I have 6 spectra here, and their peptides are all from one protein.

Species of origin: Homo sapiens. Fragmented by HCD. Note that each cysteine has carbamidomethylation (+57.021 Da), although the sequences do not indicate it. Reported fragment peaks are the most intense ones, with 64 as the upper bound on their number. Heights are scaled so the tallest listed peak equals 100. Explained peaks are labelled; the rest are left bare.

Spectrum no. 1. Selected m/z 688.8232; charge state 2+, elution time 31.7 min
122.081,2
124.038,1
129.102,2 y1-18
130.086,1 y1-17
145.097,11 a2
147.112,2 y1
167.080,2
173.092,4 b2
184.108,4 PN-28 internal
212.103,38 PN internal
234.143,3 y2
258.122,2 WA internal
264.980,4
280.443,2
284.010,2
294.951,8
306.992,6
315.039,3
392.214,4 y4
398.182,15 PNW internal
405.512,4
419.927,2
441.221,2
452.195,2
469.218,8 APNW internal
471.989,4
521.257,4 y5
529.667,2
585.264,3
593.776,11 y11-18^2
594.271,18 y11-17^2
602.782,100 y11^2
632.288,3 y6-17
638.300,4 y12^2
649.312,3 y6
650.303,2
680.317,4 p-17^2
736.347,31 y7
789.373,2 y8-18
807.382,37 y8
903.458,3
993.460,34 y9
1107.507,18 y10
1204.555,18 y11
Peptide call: TAPNWASQEGTSK
Posterior probability: 0.99
Lower-ranked matches: n/a

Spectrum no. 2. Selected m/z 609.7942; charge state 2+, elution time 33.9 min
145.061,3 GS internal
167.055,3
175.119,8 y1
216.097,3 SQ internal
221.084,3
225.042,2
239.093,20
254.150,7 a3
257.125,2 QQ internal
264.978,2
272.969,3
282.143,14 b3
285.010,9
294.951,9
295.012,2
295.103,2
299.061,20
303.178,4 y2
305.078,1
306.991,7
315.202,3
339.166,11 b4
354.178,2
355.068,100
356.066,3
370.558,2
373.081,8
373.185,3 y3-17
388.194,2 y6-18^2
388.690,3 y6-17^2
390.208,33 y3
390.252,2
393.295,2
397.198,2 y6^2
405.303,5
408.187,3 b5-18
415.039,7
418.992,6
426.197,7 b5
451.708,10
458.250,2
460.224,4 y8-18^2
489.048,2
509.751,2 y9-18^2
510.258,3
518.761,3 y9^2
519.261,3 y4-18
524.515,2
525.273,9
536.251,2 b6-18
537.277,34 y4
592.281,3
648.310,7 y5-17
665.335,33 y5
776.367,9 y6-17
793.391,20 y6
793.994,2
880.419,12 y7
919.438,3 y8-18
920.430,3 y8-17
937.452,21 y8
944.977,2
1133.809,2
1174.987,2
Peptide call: [Gln->pyro-Glu]-QAVGSQQFSQR
Posterior probability: 0.99
Lower-ranked matches: n/a

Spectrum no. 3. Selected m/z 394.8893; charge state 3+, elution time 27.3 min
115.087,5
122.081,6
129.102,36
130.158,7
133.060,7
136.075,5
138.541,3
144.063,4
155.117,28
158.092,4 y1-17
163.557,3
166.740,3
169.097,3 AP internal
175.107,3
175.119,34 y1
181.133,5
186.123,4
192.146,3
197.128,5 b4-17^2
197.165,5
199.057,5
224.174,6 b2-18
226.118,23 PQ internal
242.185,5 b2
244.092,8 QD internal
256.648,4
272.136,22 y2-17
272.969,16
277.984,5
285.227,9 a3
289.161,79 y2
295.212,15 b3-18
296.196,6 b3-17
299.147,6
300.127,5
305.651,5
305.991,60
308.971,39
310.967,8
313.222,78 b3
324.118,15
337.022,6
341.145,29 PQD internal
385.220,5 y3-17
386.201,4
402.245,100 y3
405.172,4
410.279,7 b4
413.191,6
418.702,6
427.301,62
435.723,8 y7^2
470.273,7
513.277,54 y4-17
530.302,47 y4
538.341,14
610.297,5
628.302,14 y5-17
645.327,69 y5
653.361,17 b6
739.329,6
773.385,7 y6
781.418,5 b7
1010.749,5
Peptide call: KIAPQDQINR
Posterior probability: 0.99
Lower-ranked matches: n/a

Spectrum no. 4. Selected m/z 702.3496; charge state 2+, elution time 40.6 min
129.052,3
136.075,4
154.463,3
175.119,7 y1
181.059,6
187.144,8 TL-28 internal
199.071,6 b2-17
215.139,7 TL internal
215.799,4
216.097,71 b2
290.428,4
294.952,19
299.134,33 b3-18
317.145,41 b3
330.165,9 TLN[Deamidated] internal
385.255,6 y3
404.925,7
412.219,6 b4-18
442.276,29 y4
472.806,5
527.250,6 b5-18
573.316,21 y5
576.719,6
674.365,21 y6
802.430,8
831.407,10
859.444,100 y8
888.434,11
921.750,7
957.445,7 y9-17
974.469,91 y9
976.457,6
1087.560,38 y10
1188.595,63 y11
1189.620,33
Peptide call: SQTLN[Deamidated]GQTMGPLR
Posterior probability: 0.99
Lower-ranked matches: n/a

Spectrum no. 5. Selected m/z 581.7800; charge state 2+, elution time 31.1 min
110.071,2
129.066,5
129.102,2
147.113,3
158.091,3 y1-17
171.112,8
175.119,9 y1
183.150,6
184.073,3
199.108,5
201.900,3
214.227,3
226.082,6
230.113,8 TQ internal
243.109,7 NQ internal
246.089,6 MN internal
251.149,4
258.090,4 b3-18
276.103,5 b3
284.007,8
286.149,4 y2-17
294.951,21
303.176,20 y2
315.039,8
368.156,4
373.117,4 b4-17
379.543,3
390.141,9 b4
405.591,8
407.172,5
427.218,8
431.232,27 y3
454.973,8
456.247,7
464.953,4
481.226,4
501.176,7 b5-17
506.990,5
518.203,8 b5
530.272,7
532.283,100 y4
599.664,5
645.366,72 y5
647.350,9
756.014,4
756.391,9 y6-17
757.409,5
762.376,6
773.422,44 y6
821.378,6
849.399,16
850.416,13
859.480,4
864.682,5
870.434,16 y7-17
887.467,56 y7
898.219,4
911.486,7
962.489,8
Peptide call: SGMNQLTQQR
Posterior probability: 0.90
Lower-ranked matches: n/a

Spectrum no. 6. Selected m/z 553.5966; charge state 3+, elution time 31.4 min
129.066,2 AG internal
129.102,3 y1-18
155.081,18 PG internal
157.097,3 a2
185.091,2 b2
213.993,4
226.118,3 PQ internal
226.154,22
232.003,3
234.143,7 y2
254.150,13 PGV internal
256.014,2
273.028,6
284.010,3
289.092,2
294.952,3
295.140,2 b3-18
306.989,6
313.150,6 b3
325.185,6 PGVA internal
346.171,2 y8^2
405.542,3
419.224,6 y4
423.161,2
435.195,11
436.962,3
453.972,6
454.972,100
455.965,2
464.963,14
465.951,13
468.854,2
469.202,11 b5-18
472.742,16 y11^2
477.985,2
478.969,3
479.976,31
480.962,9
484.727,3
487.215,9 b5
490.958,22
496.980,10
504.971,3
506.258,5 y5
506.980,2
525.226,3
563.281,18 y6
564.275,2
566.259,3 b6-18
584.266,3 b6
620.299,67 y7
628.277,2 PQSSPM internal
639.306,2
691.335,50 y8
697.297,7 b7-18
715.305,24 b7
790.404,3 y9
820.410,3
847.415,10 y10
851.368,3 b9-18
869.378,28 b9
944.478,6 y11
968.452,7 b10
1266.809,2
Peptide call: SPQSSPMPGVAGGSGQSK
Posterior probability: 0.98
Lower-ranked matches: n/a

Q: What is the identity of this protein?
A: Mastermind-like protein 2 (MAML2, Q8IZL2).

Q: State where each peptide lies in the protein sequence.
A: SPQSSPMPGVAGGSGQSK (491-508), KIAPQDQINR (783-792), SGMNQLTQQR (885-894), TAPNWASQEGTSK (962-974), QAVGSQQFSQR (1002-1012), SQTLNGQTMGPLR (1033-1045).

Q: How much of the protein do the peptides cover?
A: Covered: 75 of 1156 residues = 6%.